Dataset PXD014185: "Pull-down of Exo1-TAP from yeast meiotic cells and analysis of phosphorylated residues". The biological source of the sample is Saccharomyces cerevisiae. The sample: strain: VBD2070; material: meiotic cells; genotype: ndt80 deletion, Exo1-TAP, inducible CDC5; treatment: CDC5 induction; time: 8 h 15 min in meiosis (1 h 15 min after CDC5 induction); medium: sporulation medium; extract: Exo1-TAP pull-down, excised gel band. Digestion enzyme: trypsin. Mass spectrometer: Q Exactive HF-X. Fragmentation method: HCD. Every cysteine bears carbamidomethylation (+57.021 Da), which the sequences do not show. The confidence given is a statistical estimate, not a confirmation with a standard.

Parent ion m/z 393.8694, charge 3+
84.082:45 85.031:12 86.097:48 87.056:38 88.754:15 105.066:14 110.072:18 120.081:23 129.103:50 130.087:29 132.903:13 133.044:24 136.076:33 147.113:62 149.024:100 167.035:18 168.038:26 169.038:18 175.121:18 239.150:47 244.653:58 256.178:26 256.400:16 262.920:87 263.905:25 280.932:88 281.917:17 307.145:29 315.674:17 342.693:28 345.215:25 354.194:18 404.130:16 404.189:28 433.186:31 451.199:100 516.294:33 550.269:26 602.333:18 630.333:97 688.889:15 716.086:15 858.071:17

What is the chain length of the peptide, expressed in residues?
Its length is 10 residues.

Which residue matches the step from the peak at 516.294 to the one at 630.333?
With a residue mass of 114.043, asparagine (N) matches the gap of 114.039.

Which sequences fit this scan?
  VRPYNVGSCK | 0.99

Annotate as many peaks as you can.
{"451.199": "y4", "630.333": "b5", "147.113": "y1", "129.103": "y1-H2O", "239.150": "b2-NH3", "84.082": "Imm-K-NH3", "87.056": "Imm-N", "136.076": "Imm-Y", "516.294": "b4", "433.186": "y4-H2O", "307.145": "y2", "130.087": "y1-NH3", "550.269": "y5", "256.178": "b2", "133.044": "Imm-C(cam)", "315.674": "b5 2+"}

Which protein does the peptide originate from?
DNA replication licensing factor MCM4 (MCM4, P30665), residues 303 to 312.

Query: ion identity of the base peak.
The m/z 451.199 peak is y4, meaning the last 4 residues (GSCK), charge 1+.

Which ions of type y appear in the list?
y1, y2, y4 and y5.